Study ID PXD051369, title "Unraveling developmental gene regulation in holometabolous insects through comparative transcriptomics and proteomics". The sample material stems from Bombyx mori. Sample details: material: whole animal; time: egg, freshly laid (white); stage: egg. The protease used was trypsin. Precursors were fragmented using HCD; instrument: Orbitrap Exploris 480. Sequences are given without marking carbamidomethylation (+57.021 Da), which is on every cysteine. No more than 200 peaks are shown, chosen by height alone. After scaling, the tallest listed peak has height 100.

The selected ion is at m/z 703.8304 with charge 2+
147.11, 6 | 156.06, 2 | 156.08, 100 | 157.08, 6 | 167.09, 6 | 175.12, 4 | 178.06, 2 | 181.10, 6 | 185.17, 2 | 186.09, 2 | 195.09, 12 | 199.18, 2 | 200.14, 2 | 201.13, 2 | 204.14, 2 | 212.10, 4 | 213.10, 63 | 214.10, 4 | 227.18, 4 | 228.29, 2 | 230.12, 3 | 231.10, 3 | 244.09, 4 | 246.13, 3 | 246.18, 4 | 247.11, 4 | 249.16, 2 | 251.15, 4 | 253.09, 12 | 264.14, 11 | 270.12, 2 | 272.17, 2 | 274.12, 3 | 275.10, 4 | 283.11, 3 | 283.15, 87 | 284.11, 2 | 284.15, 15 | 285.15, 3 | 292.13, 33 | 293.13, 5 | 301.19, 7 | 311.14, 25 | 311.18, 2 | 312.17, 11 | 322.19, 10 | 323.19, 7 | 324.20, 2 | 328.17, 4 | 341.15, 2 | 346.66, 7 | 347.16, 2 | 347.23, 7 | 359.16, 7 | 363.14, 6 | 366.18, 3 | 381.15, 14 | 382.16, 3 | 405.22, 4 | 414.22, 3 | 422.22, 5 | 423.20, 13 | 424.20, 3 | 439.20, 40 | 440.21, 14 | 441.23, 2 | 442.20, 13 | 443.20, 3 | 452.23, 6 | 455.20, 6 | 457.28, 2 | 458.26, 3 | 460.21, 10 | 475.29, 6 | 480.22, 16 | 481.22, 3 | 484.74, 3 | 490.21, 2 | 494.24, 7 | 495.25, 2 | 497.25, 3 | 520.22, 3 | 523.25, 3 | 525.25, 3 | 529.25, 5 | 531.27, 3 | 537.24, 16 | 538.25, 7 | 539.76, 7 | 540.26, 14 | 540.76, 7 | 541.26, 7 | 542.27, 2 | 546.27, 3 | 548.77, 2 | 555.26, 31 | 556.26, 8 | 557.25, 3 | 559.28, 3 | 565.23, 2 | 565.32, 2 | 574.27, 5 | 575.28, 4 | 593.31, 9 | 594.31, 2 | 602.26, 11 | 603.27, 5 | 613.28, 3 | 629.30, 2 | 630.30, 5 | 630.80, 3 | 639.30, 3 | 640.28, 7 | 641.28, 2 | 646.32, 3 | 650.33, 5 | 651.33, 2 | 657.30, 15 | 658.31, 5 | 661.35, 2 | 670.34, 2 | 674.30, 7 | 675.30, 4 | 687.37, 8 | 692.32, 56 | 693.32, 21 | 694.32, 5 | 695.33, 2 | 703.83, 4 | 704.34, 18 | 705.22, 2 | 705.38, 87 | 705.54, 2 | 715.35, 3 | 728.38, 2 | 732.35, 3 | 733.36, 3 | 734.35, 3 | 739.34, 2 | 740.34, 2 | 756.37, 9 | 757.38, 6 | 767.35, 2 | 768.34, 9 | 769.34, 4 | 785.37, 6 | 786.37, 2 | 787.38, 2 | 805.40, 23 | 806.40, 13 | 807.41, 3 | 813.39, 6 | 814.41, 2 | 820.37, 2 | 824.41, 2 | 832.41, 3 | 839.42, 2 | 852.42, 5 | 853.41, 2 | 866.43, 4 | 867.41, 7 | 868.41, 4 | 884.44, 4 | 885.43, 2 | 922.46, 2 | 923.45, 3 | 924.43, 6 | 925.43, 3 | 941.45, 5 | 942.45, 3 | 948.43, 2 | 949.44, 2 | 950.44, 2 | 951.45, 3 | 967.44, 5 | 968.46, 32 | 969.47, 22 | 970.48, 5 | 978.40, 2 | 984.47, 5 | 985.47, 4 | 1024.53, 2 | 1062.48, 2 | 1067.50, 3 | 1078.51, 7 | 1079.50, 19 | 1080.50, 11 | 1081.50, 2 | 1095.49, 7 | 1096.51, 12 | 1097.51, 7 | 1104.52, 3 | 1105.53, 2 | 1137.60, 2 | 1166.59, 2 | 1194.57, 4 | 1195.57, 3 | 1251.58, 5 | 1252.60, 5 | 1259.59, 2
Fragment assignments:
m/z 156.08: y1
m/z 157.08: y1 13C
m/z 195.09: y2-H2O
m/z 213.10: y2
m/z 214.10: y2 13C
m/z 244.09: internal DQ
m/z 251.15: internal IH
m/z 253.09: internal HD
m/z 264.14: internal YQ-CO
m/z 283.15: a2
m/z 284.15: a2 13C
m/z 285.15: a2 13C2
m/z 292.13: internal YQ
m/z 293.13: internal YQ 13C
m/z 311.14: b2
m/z 346.66: y6(2+)
m/z 347.16: y6(2+) 13C
m/z 366.18: internal IHD
m/z 381.15: internal HDQ
m/z 382.16: internal HDQ 13C
m/z 405.22: internal QYI
m/z 414.22: internal YIH
m/z 423.20: y4-NH3
m/z 439.20: b3
m/z 455.20: internal YQY
m/z 480.22: internal HDQV
m/z 481.22: internal HDQV 13C
m/z 484.74: y8(2+)
m/z 494.24: internal IHDQ
m/z 529.25: internal YIHD
m/z 537.24: y5-H2O
m/z 538.25: y5-H2O 13C
m/z 539.76: y9-H2O(2+)
m/z 540.26: y9-NH3(2+)
m/z 540.76: y9-NH3(2+) 13C
m/z 542.27: internal QYIH
m/z 548.77: y9(2+)
m/z 555.26: y5
m/z 556.26: y5 13C
m/z 602.26: b4
m/z 603.27: b4 13C
m/z 630.30: y10(2+)
m/z 674.30: y6-H2O
m/z 692.32: y6
m/z 693.32: y6 13C
m/z 694.32: y6 13C2
m/z 695.33: y6 13C3
m/z 703.83: prec(2+)
m/z 715.35: b5
m/z 787.38: y7-H2O
m/z 805.40: y7
m/z 806.40: y7 13C
m/z 807.41: y7 13C2
m/z 967.44: b7
m/z 968.46: y8
m/z 969.47: y8 13C
m/z 970.48: y8 13C2
m/z 1067.50: a8
m/z 1078.51: y9-H2O
m/z 1079.50: y9-NH3
m/z 1080.50: y9-NH3 13C
m/z 1081.50: y9-NH3 13C2
m/z 1095.49: b8
m/z 1194.57: b9
m/z 1195.57: b9 13C
m/z 1251.58: b10
m/z 1259.59: y10
Putative IDs:
1. FYQYIHDQVGH - 0.99
Formula: C66H87N17O18; Calculated monoisotopic mass: 1405.6415 Da; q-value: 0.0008; From protein: Egg-specific protein (693022, Q17219); Protein positions: 377-387; Species: Bombyx mori; Measured neutral mass: 1405.646 Da; Peptide ends: one end was not made by the enzyme